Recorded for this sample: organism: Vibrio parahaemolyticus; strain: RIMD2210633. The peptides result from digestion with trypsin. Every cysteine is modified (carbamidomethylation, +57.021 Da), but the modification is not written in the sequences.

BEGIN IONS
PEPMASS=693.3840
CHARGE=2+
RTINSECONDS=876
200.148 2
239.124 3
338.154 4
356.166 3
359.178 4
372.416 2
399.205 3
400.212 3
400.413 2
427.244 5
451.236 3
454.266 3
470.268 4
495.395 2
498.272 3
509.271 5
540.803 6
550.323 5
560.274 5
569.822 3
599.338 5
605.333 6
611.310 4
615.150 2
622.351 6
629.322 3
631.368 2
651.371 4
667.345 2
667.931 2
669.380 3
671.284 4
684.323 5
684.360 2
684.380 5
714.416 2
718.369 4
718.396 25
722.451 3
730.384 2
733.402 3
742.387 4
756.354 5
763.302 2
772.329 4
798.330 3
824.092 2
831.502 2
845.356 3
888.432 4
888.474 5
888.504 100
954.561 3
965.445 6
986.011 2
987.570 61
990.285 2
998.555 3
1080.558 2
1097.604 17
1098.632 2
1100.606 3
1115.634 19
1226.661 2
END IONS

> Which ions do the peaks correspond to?
b4 (399.21), b5 (498.27), y11(2+) (622.35), y5 (631.37), precursor-H2O(2+) (684.38), y6 (718.40), y8 (888.50), y9 (987.57), y10-H2O (1097.60), y10 (1115.63), y11-NH3 (1226.66)

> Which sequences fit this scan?
1. AAQQVGLSLEEIK, probability 99%

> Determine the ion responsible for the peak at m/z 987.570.
Ion: y9. m/z: 987.570. Corresponds to the last 9 residues (VGLSLEEIK), charge 1+.

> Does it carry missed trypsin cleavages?
No site was missed.

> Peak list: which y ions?
y5, y6, y8, y9, y10 and y11.